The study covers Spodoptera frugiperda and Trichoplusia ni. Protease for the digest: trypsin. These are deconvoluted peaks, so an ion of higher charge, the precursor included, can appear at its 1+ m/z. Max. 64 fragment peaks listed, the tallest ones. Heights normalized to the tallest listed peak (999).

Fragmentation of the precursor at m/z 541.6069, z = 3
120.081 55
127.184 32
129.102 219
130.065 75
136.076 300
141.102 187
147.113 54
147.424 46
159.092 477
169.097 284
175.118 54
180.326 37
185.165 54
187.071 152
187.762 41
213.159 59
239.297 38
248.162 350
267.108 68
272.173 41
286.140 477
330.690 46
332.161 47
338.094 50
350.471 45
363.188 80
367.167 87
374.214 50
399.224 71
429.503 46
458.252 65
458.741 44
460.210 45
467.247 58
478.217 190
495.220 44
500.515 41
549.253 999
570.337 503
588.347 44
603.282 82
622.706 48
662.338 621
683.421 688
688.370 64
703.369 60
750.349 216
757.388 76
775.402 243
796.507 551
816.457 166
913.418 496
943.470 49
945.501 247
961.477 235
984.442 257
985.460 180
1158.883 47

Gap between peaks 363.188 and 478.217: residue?
Between the peaks lies a gap of 115.029, matching aspartate (D), for which the residue mass is 115.027.

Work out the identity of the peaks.
147.11	y1 +K
248.16	y2 +T
363.19	y3 +D
478.22	y4 +D
549.25	y5 +A
662.34	y6 +I
688.37	b6
775.40	b7 +S
961.48	b8 +W
129.10	y1-H2O
460.21	y4-H2O
332.16	b3-NH3
757.39	b7-H2O
943.47	b8-H2O
136.08	Y immonium
159.09	W immonium

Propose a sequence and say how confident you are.
YGKPLESWIADDTK
ID confidence: 0.99

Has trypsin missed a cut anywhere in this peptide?
None.